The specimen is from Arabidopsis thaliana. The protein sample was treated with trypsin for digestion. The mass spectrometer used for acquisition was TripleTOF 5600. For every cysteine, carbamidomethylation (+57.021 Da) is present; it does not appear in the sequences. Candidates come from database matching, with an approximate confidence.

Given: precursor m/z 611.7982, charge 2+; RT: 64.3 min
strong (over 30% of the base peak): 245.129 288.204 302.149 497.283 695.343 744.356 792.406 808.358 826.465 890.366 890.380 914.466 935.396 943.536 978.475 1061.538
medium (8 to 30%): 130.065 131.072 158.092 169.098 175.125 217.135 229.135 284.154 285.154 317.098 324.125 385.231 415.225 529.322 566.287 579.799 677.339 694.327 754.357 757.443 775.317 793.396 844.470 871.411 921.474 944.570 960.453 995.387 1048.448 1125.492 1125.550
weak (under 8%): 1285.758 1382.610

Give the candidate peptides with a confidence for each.
PFGINGSM(ox)DLR, very strong, 99%

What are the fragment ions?
158.092 → y(1)-NH3+
217.135 → a(2)+
245.129 → b(2)+
288.204 → y(2)+
302.149 → b(3)+
579.799 → parent-CH4SO++
694.327 → y(6)+
808.358 → y(7)+
935.396 → b(9)+
960.453 → y(9)-H2O+
978.475 → y(9)+
1061.538 → y(10)-CH4SO+
1125.550 → y(10)+

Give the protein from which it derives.
Photosystem II 10 kDa polypeptide, chloroplastic (PSBR, P27202), residues 52 to 62 (shared; other genes: 1).

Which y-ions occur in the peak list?
y2, y6, y7, y9 and y10.